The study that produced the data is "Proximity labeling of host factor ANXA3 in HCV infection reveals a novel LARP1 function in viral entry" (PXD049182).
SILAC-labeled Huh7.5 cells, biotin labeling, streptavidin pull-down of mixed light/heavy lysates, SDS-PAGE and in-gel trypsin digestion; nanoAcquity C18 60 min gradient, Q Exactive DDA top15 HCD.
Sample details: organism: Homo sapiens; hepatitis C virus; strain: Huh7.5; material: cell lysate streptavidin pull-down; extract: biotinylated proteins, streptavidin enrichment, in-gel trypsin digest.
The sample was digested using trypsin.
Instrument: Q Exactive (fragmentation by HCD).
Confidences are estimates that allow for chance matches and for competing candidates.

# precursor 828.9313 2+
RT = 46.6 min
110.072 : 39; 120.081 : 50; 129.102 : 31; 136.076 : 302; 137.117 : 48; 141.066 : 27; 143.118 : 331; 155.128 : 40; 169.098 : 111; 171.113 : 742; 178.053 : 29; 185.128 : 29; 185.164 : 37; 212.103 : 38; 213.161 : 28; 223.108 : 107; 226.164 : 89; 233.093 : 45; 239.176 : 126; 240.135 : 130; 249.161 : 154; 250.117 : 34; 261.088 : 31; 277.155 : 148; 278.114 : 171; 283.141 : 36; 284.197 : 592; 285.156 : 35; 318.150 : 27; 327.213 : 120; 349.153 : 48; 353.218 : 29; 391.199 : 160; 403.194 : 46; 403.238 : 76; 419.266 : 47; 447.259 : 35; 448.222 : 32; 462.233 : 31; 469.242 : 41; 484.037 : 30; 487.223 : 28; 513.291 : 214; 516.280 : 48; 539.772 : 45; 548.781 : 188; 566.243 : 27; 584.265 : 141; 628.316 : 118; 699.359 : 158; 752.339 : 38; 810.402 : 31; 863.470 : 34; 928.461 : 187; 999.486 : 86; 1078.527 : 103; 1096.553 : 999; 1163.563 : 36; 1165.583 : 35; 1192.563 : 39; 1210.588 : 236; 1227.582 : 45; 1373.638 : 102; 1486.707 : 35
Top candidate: AVIYNPATQADWTAK[+8.0142] (confidence 0.99)
Formula: C69[13C]6H113N17[15N]2O23
Precursor error: +4.9 ppm
Cleavages seen: 12 of 14
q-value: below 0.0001
Protein match: Myosin-10 (MYH10, P35580)
Neutral mass: 1655.848 Da
Marked peaks: y10 (1096.553), b2 (171.113), b3 (284.197), a2 (143.118), Y immonium (136.076), y11 (1210.588), y4 (513.291), y10^2+ (548.781), y8 (928.461), int(YN) (278.114), int(IYN) (391.199), y6 (699.359), int(IY-CO) (249.161), int(IY) (277.155), int(PATQAD) (584.265), y3 (327.213), y5 (628.316), int(PA) (169.098), y10-H2O (1078.527), y12 (1373.638), y2 (226.164), y9 (999.486), y1-H2O (137.117), a4 (419.266), y10-H2O^2+ (539.772), int(PATQA) (469.242), y1 (155.128), y11-H2O (1192.563), int(NP) (212.103), int(VI-CO) (185.164), int(NPA) (283.141), b4 (447.259), int(YN-CO) (250.117), y7-NH3 (810.402), int(VI) (213.161)